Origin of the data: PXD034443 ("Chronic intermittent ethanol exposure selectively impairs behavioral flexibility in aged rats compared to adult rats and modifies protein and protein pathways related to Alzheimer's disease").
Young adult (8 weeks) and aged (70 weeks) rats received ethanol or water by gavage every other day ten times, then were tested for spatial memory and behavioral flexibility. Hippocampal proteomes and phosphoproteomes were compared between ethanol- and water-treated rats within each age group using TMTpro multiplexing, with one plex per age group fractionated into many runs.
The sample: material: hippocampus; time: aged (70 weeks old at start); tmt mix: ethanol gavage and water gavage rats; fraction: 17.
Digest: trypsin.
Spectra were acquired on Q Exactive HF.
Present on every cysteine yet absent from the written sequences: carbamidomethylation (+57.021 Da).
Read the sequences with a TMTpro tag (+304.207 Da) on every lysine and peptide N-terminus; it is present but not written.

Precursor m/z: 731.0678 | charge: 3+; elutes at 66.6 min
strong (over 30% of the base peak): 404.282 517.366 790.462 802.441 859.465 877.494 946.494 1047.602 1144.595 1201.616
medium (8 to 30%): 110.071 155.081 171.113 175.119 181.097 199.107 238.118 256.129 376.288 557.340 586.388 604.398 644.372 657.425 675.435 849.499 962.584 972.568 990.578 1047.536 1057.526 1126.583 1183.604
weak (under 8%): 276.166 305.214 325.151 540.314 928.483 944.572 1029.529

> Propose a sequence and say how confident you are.
VLSADSLGPTSGASSPAITR [0.99]

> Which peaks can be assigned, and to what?
- 175.12: y1
- 276.17: y2
- 557.34: y5
- 644.37: y6
- 802.44: y8
- 859.47: y9
- 946.49: y10
- 1047.54: y11
- 1144.60: y12
- 1201.62: y13
- 404.28: b1
- 517.37: b2
- 604.40: b3
- 675.44: b4
- 790.46: b5
- 877.49: b6
- 990.58: b7
- 1047.60: b8
- 540.31: y5-NH3
- 928.48: y10-H2O
- 1029.53: y11-H2O
- 1126.58: y12-H2O
- 1183.60: y13-H2O
- 586.39: b3-H2O
- 657.43: b4-H2O
- 972.57: b7-H2O
- 376.29: a1
- 849.50: a6
- 962.58: a7
- 155.08: internal GP
- 171.11: internal LG
- 181.10: internal PT-H2O
- 199.11: internal PT
- 238.12: internal GPT-H2O
- 256.13: internal GPT
- 305.21: tag ion